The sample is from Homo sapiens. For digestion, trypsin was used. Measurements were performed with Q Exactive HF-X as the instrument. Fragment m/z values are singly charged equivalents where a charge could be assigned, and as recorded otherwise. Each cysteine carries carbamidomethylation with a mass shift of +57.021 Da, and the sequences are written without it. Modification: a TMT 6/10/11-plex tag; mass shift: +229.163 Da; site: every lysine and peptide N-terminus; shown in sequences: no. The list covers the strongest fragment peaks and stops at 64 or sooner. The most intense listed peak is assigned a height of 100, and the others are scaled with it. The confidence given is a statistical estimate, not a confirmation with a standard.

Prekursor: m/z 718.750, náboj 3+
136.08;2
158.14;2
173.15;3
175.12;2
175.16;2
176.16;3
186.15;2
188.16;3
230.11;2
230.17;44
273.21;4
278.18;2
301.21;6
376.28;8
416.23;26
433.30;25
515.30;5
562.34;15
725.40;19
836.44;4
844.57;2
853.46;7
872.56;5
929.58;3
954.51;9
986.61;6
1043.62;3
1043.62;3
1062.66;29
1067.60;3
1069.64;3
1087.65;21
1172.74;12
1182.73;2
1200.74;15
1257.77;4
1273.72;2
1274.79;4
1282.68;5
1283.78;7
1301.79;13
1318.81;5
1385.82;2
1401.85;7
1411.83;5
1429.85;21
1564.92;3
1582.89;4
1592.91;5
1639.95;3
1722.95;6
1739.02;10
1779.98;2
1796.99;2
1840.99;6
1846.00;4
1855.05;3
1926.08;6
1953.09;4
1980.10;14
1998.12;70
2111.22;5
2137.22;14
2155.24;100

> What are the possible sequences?
ADVKGGTLTQYEGK [0.99]

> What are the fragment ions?
136.08 [imm Y]; 230.11 [internal TQ]; 230.17 [whole tag]; 273.21 [a1]; 301.21 [b1]; 376.28 [y1]; 416.23 [b2]; 433.30 [y2]; 515.30 [b3]; 562.34 [y3]; 725.40 [y4]; 836.44 [y5-NH3]; 844.57 [a4]; 853.46 [y5]; 872.56 [b4]; 929.58 [b5]; 954.51 [y6]; 986.61 [b6]; 1067.60 [y7]; 1069.64 [b7-H2O]; 1087.65 [b7]; 1172.74 [a8]; 1182.73 [b8-H2O]; 1200.74 [b8]; 1282.68 [y10]; 1283.78 [b9-H2O]; 1301.79 [b9]; 1401.85 [a10]; 1411.83 [b10-H2O]; 1429.85 [b10]; 1564.92 [a11]; 1592.91 [b11]; 1639.95 [y11]; 1739.02 [y12]